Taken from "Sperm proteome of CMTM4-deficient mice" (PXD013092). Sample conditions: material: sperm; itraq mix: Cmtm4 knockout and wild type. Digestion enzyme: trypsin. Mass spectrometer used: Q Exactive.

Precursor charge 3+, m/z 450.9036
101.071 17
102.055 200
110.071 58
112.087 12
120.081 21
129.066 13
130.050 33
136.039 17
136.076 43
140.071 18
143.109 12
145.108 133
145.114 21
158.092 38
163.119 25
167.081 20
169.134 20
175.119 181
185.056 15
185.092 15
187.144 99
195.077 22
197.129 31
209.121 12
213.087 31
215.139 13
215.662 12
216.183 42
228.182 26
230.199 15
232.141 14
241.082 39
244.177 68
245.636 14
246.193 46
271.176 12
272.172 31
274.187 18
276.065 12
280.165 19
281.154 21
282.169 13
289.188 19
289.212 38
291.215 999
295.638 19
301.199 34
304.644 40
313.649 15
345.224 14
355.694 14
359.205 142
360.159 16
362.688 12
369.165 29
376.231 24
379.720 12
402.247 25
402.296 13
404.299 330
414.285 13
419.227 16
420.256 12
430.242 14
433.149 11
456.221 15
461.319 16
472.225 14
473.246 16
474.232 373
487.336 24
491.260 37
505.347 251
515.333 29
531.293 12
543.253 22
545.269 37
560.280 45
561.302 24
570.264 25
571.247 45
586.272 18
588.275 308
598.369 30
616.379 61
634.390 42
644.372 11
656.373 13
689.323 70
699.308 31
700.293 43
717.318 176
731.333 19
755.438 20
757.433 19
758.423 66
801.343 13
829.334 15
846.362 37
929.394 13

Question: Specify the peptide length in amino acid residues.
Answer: The peptide is 9 residues long.

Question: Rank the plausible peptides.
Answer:
1. (+144.10)-VDDNEETIK(+144.10): 0.99

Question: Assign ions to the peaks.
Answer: {"y1": 291.215, "b3": 474.232, "y2": 404.299, "b4": 588.275, "y3": 505.347, "immonium E": 102.055, "b5": 717.318, "b2": 359.205, "cleaved tag": 145.108, "internal-TI-CO": 187.144, "a5": 689.323, "b1": 244.177, "y4-H2O": 616.379, "a4": 560.280, "b4-NH3": 571.247, "b5-NH3": 700.293, "y4": 634.390, "a1": 216.183, "b6": 846.362, "b5-H2O": 699.308, "internal-TI-H2O": 197.129, "b4-H2O": 570.264, "y3-H2O": 487.336, "y1-NH3": 274.187, "b6-NH3": 829.334, "b3-H2O": 456.221, "internal-TI": 215.139, "b7-H2O": 929.394}

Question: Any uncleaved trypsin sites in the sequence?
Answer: It has none.

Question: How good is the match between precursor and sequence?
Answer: By calculation the m/z is 450.9045, which means an error of -2.1 ppm.

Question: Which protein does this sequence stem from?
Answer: Adenylate kinase isoenzyme 1 (Ak1, Q9R0Y5), residues 139 to 147.

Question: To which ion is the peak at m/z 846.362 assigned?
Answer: The signal at m/z 846.362 is annotated b6: the first 6 residues (VDDNEE), charge 1+.